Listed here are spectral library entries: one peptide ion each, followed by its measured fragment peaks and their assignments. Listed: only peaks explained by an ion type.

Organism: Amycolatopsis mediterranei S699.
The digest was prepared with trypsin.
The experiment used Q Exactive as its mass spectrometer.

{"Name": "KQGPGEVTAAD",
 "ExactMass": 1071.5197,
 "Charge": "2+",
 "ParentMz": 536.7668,
 "mass_to_charge": [84.0446,84.0810,88.0396,101.0710,102.0550,116.0342,134.0446,187.0709,205.0816,240.1319,244.1284,257.1616,266.1155,276.1183,284.1233,314.1835,383.1924,390.2045,399.2111,597.2986,696.3621,779.3983,797.4159,851.4337,868.4440],
 "ab": [5.4,27.6,5.5,11.6,3.4,5.7,76.4,3.6,100.0,3.1,12.3,3.7,3.0,10.1,11.7,2.9,3.1,4.4,3.3,19.6,11.5,10.6,5.7,10.2,12.5],
 "ion": ["E-H2O immonium","K-NH3 immonium","D immonium","Q immonium","E immonium","y1-H2O","y1","y2-H2O","y2","b2-NH3","int. TAA","b2","int. PGE-H2O","y3","int. PGE","b3","int. PGEV","b8-H2O++","b8++","b6","b7","b8-H2O","b8","b9-NH3","b9"]}
Posterior probability: 99%

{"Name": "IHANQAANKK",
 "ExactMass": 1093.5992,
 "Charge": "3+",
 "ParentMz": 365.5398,
 "mass_to_charge": [84.0447,84.0811,86.0967,87.0554,101.0710,110.0714,129.1021,130.0860,147.1122,218.6181,223.1548,251.1499,275.2074,314.1821,322.1843,323.1435,327.8435,372.2236,389.2503,422.7338,436.2293,451.2026,460.2865,491.2621,531.3253,547.2592,564.2872,642.3520],
 "ab": [54.0,45.5,85.1,6.6,17.2,30.2,100.0,7.0,16.1,5.0,6.5,26.5,8.9,2.9,8.9,4.7,5.4,2.9,13.6,2.7,15.8,6.5,37.2,9.2,16.1,5.2,16.9,5.4],
 "ion": ["Q-NH3 immonium","K-NH3 immonium","L/I immonium","N immonium","Q immonium","H immonium","y1-H2O","y1-NH3","y1","b4++","a2","b2","y2","int. ANK","b3","int. HAN","y9+++","y3-NH3","y3","y8++","b4","int. HANQ","y4","y9++","y5","b5-NH3","b5","y6-NH3"]}
Posterior probability: 99%

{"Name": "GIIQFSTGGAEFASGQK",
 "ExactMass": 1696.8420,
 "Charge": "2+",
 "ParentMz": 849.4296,
 "mass_to_charge": [129.1024,143.1179,171.1125,242.1495,284.1961,332.1930,412.2599,419.2247,490.2601,637.3322,698.8286,766.3693,894.4258,951.4514,1052.4938,1139.5326,1286.6042,1397.6235],
 "ab": [8.9,38.2,15.1,77.5,28.8,15.3,12.8,37.3,28.0,30.1,13.1,35.0,38.7,75.0,43.2,100.0,79.3,13.9],
 "ion": ["y1-H2O","a2","b2","int. IQ","b3","y3","b4","y4","y5","y6","y14-H2O++","y7","y9","y10","y11","y12","y13","y14-NH3"]}
Posterior probability: 99%

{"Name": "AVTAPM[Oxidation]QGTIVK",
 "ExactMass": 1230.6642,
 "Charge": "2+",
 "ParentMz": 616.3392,
 "mass_to_charge": [86.0967,101.0710,129.1021,130.0862,143.1175,145.0969,147.1123,155.0815,171.1123,173.0924,173.1283,183.1134,197.1282,201.1239,215.1384,245.0959,246.1807,254.1490,272.1591,325.1867,343.1988,373.1541,413.2447,445.2431,448.7616,480.7642,517.3361,531.2260,628.3686,644.3080,645.3976,728.4272,792.4308,825.4813,889.4773,896.5151,960.5153,997.5634,1061.5632],
 "ab": [11.9,2.2,13.4,7.5,75.8,17.2,18.2,3.6,53.0,12.3,3.8,2.4,3.2,7.1,1.7,6.3,11.1,51.5,37.3,28.0,3.7,6.9,15.7,100.0,2.1,9.0,7.2,2.1,2.6,9.6,10.6,3.1,7.7,49.5,79.5,9.3,14.0,13.5,19.5],
 "ion": ["L/I immonium","Q immonium","y1-H2O","y1-NH3","a2","int. TA-CO","y1","int. TA-H2O","b2","int. TA","int. VT-CO","int. VT-H2O","int. TI-H2O","int. VT","int. TI","int. PM[Oxidation]","y2","b3-H2O","b3","b4-H2O","b4","int. PM[Oxidation]Q","y8-CH4SO++","y8++","y9-CH4SO++","y9++","y5","int. PM[Oxidation]QGT","y6-NH3","int. PM[Oxidation]QGTI","y6","y7-CH4SO","y7","y8-CH4SO","y8","y9-CH4SO","y9","y10-CH4SO","y10"]}
Posterior probability: 99%